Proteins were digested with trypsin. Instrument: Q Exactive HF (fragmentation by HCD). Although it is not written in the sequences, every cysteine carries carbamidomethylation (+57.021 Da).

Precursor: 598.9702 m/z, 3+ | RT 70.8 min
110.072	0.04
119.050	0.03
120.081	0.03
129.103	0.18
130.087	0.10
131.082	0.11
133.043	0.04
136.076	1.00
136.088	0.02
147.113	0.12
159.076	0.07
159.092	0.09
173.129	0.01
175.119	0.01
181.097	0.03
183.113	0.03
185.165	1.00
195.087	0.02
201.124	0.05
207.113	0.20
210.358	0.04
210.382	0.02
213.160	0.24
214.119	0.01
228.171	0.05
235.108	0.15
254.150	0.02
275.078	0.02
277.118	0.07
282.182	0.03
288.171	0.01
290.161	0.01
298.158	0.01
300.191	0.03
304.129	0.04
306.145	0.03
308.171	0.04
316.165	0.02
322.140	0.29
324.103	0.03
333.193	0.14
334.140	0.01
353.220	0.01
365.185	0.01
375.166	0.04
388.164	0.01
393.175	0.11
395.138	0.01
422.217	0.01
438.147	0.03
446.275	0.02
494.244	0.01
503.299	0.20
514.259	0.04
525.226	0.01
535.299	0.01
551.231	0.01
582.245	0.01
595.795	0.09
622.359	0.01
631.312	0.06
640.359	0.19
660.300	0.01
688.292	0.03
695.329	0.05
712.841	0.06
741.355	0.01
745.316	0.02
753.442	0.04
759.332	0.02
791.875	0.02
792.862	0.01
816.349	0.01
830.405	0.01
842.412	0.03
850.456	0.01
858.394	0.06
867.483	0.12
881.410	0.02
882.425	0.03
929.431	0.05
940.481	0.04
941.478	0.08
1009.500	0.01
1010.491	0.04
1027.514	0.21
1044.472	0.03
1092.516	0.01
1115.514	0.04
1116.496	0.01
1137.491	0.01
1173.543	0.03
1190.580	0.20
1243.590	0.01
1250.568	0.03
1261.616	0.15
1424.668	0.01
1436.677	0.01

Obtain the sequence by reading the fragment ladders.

The precursor ion at m/z 598.9702 carries charge 3+, so its neutral mass is 1793.889 Da.

We read the y series from the C-terminus, starting from water plus a proton (19.018):
y1 147.113: +128.095 = K
y2 333.193: +186.080 = W
y3 446.275: +113.082 = L/I
y4 503.299: +57.024 = G
y5 640.359: +137.060 = H
y6 753.442: +113.083 = L/I
y7 867.483: +114.041 = N
y8 1027.514: +160.031 = C(+57.02)
y9 1190.580: +163.066 = Y
y10 1261.616: +71.036 = A
y11 1424.668: +163.052 = Y
Going from the last y ion to the whole peptide (MH+): 370.23 = a gap that this step does not resolve

b fragments, read from the N-terminus, starting with one proton (1.007):
b2 213.160: +212.153 = a gap that could be L/I + V
b3 300.191: +87.031 = S

Between the cleavages of b 300.191 and y 1424.668, by the precursor mass: 71.04 = A

The steps fix [212.153]SAYAYCNLHGLWK, where a mass stands for residues that they leave open. Mass does not tell L from I, so L stands for either.

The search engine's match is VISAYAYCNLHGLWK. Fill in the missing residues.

VI weighs 212.152, for the gap of 212.153.
Calculated mass 1793.892 Da; observed 1793.889 Da.

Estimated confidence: 99%
What each peak is:
m/z 147.11: y1
m/z 333.19: y2
m/z 446.28: y3
m/z 503.30: y4
m/z 640.36: y5
m/z 753.44: y6
m/z 867.48: y7
m/z 1027.51: y8
m/z 514.26: y8^2
m/z 1190.58: y9
m/z 595.80: y9^2
m/z 1261.62: y10
m/z 631.31: y10^2
m/z 1424.67: y11
m/z 712.84: y11^2
m/z 791.88: y13^2
m/z 213.16: b2
m/z 300.19: b3
m/z 129.10: y1-H2O
m/z 130.09: y1-NH3
m/z 316.17: y2-NH3
m/z 850.46: y7-NH3
m/z 1010.49: y8-NH3
m/z 1173.54: y9-NH3
m/z 282.18: b3-H2O
m/z 353.22: b4-H2O
m/z 185.17: a2
m/z 131.08: int(SA-CO)
m/z 159.08: int(SA)
m/z 173.13: int(IS-CO)
m/z 183.11: int(IS-H2O)
m/z 195.09: int(HG)
m/z 201.12: int(IS)
m/z 207.11: int(AY-CO)
m/z 235.11: int(AY)
m/z 304.13: int(SAY-H2O)
m/z 306.15: int(AYA)
m/z 308.17: int(LHG)
m/z 322.14: int(SAY)
m/z 324.10: int(YC)
m/z 388.16: int(CNL)
m/z 393.18: int(SAYA)
m/z 395.14: int(AYC)
m/z 422.22: int(NLHG)
m/z 438.15: int(YCN)
m/z 525.23: int(CNLH)
m/z 551.23: int(YCNL)
m/z 110.07: H immonium
m/z 133.04: C(cam) immonium
m/z 136.08: Y immonium
m/z 159.09: W immonium